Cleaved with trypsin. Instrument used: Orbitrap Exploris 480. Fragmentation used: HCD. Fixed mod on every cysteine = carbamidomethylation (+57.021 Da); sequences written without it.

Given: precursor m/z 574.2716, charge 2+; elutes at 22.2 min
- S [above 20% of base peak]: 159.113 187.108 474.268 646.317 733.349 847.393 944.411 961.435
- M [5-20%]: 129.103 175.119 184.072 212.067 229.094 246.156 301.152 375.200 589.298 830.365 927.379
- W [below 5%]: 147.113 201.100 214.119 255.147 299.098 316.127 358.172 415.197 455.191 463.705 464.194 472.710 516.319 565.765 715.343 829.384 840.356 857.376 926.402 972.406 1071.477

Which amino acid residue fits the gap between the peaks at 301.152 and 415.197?
Here the gap is 114.045, a match for asparagine (N) with its residue mass of 114.043.

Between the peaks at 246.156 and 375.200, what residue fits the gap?
The residue matching the gap of 129.044 is glutamate (E), residue mass 129.043.

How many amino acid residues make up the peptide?
Number of residues: 11.

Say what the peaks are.
a2 159.113
y1 175.119
b2 187.108
NN-CO internal 201.100
VN internal 214.119
NN internal 229.094
y2 246.156
b3 301.152
NNS internal 316.127
y3-NH3 358.172
y3 375.200
b4 415.197
y9-NH3++ 472.710
y4 474.268
parent-NH3++ 565.765
y5 589.298
y6 646.317
y7-H2O 715.343
y7 733.349
y8-H2O 829.384
y8-NH3 830.365
y8 847.393
y9-NH3 944.411
y9 961.435

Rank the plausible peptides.
SVNNSGDVEAR, probability 0.99

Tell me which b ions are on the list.
b2, b3 and b4.

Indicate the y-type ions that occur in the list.
y1, y2, y3, y4, y5, y6, y7, y8 and y9.

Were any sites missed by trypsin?
None.

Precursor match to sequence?
Referenced to the computed m/z of 574.2705, the error is +1.8 ppm.